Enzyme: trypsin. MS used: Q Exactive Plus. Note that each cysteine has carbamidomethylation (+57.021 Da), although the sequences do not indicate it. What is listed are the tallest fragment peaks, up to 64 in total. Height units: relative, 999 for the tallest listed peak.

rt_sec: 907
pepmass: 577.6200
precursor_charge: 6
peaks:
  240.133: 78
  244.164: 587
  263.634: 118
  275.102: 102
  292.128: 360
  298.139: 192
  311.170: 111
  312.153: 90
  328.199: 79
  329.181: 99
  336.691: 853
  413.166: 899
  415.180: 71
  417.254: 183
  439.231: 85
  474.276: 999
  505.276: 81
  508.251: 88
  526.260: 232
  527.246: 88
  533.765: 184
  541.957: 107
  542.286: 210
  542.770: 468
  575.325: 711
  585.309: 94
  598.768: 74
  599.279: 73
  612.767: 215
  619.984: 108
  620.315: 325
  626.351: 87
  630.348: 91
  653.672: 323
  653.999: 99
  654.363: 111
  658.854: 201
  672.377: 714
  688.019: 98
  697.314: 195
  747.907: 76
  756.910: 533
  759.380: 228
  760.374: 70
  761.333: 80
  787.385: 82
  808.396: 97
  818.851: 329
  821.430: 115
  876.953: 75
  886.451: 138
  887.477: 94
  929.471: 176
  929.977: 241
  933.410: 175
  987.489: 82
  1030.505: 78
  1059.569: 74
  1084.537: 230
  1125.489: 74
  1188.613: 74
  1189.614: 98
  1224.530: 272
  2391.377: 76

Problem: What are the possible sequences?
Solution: QVTQSAEDKPSTETTSEEPVKETAKEEEKPK [high]

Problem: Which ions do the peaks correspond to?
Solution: 244.164: y2; 630.348: y5; 759.380: y6; 887.477: y7; 1059.569: y9; 1188.613: y10; 658.854: y11++; 756.910: y13++; 821.430: y14++; 929.471: y16++; 619.984: y16+++; 653.672: y17+++; 1030.505: y18++; 329.181: b3; 987.489: b9; 1084.537: b10; 542.770: b10++; 747.907: y13-H2O++; 876.953: y15-H2O++; 311.170: b3-H2O; 312.153: b3-NH3; 439.231: b4-H2O; 526.260: b5-H2O; 527.246: b5-NH3; 533.765: b10-H2O++; 415.180: internal PSTE; 626.351: internal PVKETA; 929.977: y16++ M+1; 1189.614: y10 M+1
Probably co-isolated: YQEEM[+15.9949]KHYVPAEDPTGGGKR [z=4] - 292.128: b2; 417.254: y4; 474.276: y5; 575.325: y6; 672.377: y7; 1224.530: b9